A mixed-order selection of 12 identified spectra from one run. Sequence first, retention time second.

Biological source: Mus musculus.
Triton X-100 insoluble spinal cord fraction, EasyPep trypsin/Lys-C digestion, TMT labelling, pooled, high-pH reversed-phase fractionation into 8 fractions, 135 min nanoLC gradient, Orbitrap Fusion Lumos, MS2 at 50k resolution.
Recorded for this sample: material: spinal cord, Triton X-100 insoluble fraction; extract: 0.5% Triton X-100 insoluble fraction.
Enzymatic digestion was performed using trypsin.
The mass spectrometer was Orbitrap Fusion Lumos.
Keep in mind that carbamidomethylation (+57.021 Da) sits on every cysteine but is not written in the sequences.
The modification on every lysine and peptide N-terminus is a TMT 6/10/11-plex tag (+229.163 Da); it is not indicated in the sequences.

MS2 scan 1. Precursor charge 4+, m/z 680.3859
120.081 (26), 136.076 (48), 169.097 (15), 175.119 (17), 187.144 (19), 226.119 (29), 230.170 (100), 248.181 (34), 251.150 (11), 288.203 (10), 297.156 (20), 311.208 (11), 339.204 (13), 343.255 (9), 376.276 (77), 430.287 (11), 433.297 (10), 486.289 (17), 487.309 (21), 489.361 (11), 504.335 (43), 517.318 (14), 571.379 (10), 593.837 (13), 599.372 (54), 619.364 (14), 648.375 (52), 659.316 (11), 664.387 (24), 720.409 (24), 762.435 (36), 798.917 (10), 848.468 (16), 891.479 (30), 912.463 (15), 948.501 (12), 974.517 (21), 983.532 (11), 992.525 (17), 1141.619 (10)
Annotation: y1 = 376.276, y2 = 504.335, y3 = 619.364, y4 = 720.409, y5 = 848.468, y9++ = 593.837, b3 = 486.289, b4 = 599.372, b5 = 762.435, b6 = 891.479, b7 = 992.525, y2-NH3 = 487.309, b7-H2O = 974.517, a4 = 571.379, internal PA = 169.097, internal PAG = 226.119, internal IPAG = 339.204, Imm-Y = 136.076, tag ion = 230.170
Proposed peptides: {"AQGLYETINVTIPAGIQTDQK": "99%"}
RT: 109.9 min

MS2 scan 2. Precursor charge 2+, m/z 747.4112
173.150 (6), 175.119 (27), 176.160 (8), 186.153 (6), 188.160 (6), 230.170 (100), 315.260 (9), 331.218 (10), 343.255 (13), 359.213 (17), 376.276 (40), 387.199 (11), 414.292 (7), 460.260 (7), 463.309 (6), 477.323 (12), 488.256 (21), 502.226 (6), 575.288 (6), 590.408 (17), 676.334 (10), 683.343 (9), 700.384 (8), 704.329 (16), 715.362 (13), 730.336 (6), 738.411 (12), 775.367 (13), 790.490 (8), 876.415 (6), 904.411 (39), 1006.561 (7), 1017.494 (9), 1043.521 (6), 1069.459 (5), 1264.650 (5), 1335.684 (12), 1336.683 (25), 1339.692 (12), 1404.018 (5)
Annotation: y1 = 376.276, y2 = 477.323, y3 = 590.408, y5 = 790.490, y7 = 1006.561, b1 = 359.213, b2 = 488.256, b3 = 575.288, b4 = 704.329, b5 = 775.367, b6 = 904.411, b7 = 1017.494, a1 = 331.218, a4 = 676.334, a6 = 876.415, precursor-H2O++ = 738.411, tag ion = 230.170
Proposed peptides: {"EESEAELTK": "99%"}
RT: 59.4 min

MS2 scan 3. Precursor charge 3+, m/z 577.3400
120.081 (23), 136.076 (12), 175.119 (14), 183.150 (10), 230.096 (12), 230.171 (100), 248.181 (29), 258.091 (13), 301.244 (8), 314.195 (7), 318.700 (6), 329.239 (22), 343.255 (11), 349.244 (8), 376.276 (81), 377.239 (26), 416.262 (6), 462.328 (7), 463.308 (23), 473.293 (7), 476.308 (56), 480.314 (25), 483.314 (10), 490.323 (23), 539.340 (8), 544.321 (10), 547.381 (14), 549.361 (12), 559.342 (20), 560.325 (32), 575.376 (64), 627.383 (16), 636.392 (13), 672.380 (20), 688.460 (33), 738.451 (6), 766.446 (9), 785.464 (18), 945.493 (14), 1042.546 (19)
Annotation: y1 = 175.119, y3 = 416.262, y4 = 544.321, y5 = 672.380, y6 = 785.464, y7 = 945.493, y8 = 1042.546, b1 = 329.239, b2 = 476.308, b3 = 575.376, b4 = 688.460, a1 = 301.244, a3 = 547.381, Imm-F = 120.081, tag ion = 230.171
Proposed peptides: {"VFVLPCIQQIQR": "99%"}
RT: 107.1 min

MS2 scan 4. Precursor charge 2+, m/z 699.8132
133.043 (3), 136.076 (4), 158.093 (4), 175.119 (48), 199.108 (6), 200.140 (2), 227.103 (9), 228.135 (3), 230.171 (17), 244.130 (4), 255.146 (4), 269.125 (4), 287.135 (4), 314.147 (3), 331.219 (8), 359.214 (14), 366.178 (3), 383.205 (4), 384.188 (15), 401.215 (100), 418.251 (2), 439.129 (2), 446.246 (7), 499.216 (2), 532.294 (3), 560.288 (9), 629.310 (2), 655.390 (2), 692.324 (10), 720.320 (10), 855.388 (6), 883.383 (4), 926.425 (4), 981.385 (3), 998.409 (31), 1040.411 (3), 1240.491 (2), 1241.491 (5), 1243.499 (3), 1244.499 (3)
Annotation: y1 = 175.119, y3 = 401.215, y8 = 1040.411, b1 = 359.214, b2 = 446.246, b3 = 560.288, b4 = 720.320, b5 = 883.383, b6 = 998.409, y1-NH3 = 158.093, y2-NH3 = 287.135, y3-H2O = 383.205, y3-NH3 = 384.188, y4-NH3 = 499.216, b6-NH3 = 981.385, a1 = 331.219, a2 = 418.251, a3 = 532.294, a4 = 692.324, a5 = 855.388, internal PE-CO = 199.108, internal PE = 227.103, internal CYD = 439.129, Imm-C(cam) = 133.043, Imm-Y = 136.076, tag ion = 230.171
Proposed peptides: {"ESNCYDPER": "99%"}
RT: 26.5 min

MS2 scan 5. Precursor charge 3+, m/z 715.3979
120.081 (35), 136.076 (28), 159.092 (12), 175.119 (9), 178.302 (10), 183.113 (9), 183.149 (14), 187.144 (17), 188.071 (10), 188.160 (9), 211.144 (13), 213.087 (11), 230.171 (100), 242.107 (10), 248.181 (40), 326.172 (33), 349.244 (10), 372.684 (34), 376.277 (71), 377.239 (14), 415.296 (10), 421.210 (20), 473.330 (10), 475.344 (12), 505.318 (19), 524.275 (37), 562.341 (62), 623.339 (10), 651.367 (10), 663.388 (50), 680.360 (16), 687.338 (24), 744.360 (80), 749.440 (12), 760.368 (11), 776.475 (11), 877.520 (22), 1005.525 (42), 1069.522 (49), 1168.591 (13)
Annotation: y1 = 376.277, y2 = 505.318, y3 = 562.341, y4 = 663.388, y5 = 776.475, y6 = 877.520, b1 = 377.239, b2 = 524.275, b3 = 687.338, b4 = 744.360, b7 = 1069.522, b8 = 1168.591, b3-CH4SO = 623.339, b4-CH4SO = 680.360, b7-CH4SO = 1005.525, a1 = 349.244, internal PL-CO = 183.149, internal PL = 211.144, internal PLD = 326.172, Imm-F = 120.081, Imm-Y = 136.076, tag ion = 230.171
Proposed peptides: {"FM[+15.9949]YGPLDVVTLTGEK": "99%"}
RT: 116.9 min

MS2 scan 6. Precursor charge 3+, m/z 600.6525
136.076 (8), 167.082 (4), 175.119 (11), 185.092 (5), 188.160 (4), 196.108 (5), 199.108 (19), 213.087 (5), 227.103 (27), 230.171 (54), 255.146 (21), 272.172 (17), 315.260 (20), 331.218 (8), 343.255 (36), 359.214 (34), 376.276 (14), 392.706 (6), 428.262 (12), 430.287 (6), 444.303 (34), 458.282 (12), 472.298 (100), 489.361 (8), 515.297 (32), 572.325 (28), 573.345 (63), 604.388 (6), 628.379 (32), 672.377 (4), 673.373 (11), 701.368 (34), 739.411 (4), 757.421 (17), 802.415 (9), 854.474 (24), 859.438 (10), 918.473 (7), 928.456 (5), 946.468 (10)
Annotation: y1 = 175.119, y2 = 272.172, y4 = 428.262, y6 = 628.379, y7 = 757.421, y8 = 854.474, b1 = 359.214, b2 = 458.282, b4 = 572.325, b5 = 701.368, b6 = 802.415, b7 = 859.438, b8 = 946.468, y2-NH3 = 255.146, y7-H2O = 739.411, b8-H2O = 928.456, a1 = 331.218, a2 = 430.287, a5 = 673.373, a8 = 918.473, internal SP-H2O = 167.082, internal SP = 185.092, internal PE-CO = 199.108, internal PE = 227.103, tag ion = 230.171
Proposed peptides: {"EVGGETGSPELSGVPR": "99%"}
RT: 75.8 min

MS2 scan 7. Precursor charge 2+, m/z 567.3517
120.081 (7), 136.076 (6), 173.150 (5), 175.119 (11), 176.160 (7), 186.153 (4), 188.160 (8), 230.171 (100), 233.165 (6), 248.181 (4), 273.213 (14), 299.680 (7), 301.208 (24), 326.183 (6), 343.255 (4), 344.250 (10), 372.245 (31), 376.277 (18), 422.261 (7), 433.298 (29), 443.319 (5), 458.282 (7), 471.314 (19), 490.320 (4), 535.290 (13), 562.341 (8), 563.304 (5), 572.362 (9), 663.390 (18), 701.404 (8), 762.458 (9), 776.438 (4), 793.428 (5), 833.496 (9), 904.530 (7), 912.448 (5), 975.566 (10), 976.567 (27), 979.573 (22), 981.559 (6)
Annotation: y1 = 376.277, y2 = 433.298, y3 = 562.341, y4 = 663.390, y5 = 762.458, y6 = 833.496, b1 = 301.208, b2 = 372.245, b3 = 471.314, b4 = 572.362, b5 = 701.404, a1 = 273.213, a2 = 344.250, a3 = 443.319, tag ion = 230.171
Proposed peptides: {"AAVTEGK": "99%"}
RT: 37.0 min

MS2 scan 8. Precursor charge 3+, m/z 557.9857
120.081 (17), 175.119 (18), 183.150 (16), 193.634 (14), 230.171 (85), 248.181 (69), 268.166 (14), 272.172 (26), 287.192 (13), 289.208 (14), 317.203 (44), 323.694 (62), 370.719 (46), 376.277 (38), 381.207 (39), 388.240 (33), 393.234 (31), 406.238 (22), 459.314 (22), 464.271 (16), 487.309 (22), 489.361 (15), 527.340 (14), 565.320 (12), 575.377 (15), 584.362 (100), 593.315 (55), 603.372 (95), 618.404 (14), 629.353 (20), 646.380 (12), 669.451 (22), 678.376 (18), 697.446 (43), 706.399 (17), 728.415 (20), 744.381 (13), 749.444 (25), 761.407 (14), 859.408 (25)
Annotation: y1 = 175.119, y2 = 272.172, y5 = 646.380, y5++ = 323.694, y6 = 761.407, y6++ = 381.207, y12++ = 678.376, b1 = 317.203, b3 = 527.340, b4 = 584.362, b5 = 697.446, y5-NH3 = 629.353, y6-NH3 = 744.381, y7-NH3 = 859.408, a1 = 289.208, a5 = 669.451, internal PLG = 268.166, Imm-F = 120.081, tag ion = 230.171
Proposed peptides: {"SPLGLVDDAFRPR": "99%"}
RT: 91.6 min

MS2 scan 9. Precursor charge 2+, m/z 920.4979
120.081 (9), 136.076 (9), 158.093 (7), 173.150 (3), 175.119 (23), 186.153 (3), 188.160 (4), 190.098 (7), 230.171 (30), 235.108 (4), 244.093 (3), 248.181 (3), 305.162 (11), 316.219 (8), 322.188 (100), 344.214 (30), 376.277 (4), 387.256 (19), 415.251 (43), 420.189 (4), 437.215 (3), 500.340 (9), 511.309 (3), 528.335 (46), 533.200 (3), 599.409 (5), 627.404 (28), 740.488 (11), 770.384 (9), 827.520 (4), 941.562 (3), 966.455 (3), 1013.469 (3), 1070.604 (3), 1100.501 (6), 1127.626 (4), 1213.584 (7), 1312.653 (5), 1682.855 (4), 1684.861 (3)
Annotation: y1 = 175.119, y2 = 322.188, y3 = 437.215, y6 = 770.384, y9 = 1013.469, y10 = 1100.501, y11 = 1213.584, y12 = 1312.653, b1 = 344.214, b2 = 415.251, b3 = 528.335, b4 = 627.404, b5 = 740.488, b6 = 827.520, b8 = 941.562, b9 = 1070.604, b10 = 1127.626, y1-NH3 = 158.093, y2-NH3 = 305.162, y3-NH3 = 420.189, b3-NH3 = 511.309, a1 = 316.219, a2 = 387.256, a3 = 500.340, a4 = 599.409, internal GGE = 244.093, Imm-F = 120.081, Imm-Y = 136.076, tag ion = 230.171
Proposed peptides: {"NALVLSGGEGYIDFR": "99%"}
RT: 103.6 min

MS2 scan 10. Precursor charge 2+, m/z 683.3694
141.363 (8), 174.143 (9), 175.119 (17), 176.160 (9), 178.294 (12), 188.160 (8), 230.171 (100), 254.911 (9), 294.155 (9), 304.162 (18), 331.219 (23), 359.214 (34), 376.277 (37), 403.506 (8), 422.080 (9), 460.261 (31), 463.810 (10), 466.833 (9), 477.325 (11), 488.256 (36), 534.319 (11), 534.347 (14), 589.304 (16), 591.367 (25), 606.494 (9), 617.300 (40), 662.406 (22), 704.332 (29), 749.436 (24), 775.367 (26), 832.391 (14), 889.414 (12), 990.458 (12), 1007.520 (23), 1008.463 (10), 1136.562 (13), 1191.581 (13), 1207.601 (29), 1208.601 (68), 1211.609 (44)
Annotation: y1 = 376.277, y2 = 477.325, y3 = 534.347, y4 = 591.367, y5 = 662.406, y6 = 749.436, y8 = 1007.520, b1 = 359.214, b2 = 488.256, b3 = 617.300, b4 = 704.332, b5 = 775.367, b6 = 832.391, b7 = 889.414, b8 = 990.458, a1 = 331.219, a2 = 460.261, a3 = 589.304, tag ion = 230.171
Proposed peptides: {"EEESAGGTK": "99%"}
RT: 24.3 min

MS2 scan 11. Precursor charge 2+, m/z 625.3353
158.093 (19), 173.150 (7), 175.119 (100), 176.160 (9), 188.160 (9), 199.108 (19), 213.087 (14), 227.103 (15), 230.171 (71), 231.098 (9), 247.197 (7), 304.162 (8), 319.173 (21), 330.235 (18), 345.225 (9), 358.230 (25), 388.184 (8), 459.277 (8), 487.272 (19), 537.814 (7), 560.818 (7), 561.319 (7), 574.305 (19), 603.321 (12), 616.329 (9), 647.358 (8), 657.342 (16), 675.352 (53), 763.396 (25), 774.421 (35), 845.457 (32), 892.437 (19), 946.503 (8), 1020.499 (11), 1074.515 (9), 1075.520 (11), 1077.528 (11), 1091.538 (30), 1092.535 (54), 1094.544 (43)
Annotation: y1 = 175.119, y2 = 304.162, y7 = 763.396, y8 = 892.437, b1 = 358.230, b2 = 487.272, b3 = 574.305, b4 = 675.352, b5 = 774.421, b6 = 845.457, b7 = 946.503, y1-NH3 = 158.093, y3-NH3 = 388.184, b4-H2O = 657.342, a1 = 330.235, a2 = 459.277, a4 = 647.358, precursor-H2O++ = 616.329, internal TE-H2O = 213.087, internal TE = 231.098, tag ion = 230.171
Proposed peptides: {"QESTVATER": "99%"}
RT: 17.8 min

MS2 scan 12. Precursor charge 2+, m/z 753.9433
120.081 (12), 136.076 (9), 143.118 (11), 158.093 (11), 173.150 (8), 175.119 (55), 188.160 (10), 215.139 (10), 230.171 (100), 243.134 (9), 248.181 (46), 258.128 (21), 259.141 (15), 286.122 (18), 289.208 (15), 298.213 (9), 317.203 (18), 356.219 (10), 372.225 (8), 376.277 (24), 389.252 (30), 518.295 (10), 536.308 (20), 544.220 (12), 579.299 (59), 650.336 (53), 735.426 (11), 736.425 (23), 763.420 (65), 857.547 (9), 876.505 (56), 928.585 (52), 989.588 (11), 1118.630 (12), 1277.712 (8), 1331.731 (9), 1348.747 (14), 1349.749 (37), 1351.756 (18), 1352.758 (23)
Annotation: y1 = 175.119, y3 = 389.252, y4 = 518.295, y7 = 857.547, y8 = 928.585, b1 = 317.203, b3 = 579.299, b4 = 650.336, b5 = 763.420, b6 = 876.505, b7 = 989.588, b8 = 1118.630, y1-NH3 = 158.093, y2-NH3 = 259.141, y3-NH3 = 372.225, a1 = 289.208, a5 = 735.426, internal LT = 215.139, internal IE = 243.134, internal ALL = 298.213, internal LIE = 356.219, Imm-F = 120.081, tag ion = 230.171
Proposed peptides: {"SFDALLIELTR": "99%"}
RT: 128.1 min